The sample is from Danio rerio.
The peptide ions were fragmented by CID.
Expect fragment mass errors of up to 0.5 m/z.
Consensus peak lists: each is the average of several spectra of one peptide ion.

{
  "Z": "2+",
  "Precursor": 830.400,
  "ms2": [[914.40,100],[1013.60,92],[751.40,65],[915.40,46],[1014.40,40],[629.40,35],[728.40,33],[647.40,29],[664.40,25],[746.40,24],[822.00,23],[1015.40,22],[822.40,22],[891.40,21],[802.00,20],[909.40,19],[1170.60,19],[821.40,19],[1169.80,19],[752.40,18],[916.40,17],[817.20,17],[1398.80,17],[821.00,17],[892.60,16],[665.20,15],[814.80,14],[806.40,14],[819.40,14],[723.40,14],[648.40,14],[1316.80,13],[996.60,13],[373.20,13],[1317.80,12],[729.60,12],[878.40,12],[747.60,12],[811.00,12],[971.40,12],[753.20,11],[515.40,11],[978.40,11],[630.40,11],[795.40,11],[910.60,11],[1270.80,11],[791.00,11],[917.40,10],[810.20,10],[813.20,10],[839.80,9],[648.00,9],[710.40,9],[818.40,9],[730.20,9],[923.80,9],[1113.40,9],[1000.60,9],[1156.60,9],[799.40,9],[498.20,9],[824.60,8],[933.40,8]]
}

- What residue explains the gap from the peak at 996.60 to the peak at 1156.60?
  The spacing of 160.00 matches cysteine (C) with carbamidomethylation, whose residue mass is 160.03.

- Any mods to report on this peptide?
  Yes, specifically carbamidomethylation on C10.

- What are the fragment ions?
  664.40 -> y5 | 751.40 -> y6 +S | 914.40 -> y7 +Y | 1013.60 -> y8 +V | 1169.80 -> y10 +GV | 1316.80 -> y11 +F | 723.40 -> y12++ +E | 647.40 -> b6 | 746.40 -> b7 +V | 909.40 -> b8 +Y | 996.60 -> b9 +S | 1156.60 -> b10 +C[+57.0215] | 1398.80 -> b12 +IE | 373.20 -> y3-H2O | 629.40 -> b6-H2O | 728.40 -> b7-H2O | 821.40 -> parent-H2O++ | 630.40 -> b6-H2O isotope | 729.60 -> b7-H2O isotope | 747.60 -> b7 isotope | 752.40 -> y6 isotope | 910.60 -> b8 isotope | 915.40 -> y7 isotope | 1014.40 -> y8 isotope | 1317.80 -> y11 isotope

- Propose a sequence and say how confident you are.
  TLEFGVVYSC[+57.0215]IEDK 0.99

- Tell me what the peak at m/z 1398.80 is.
  For m/z 1398.80, the assignment is b12: the first 12 residues (TLEFGVVYSCIE), charge 1+.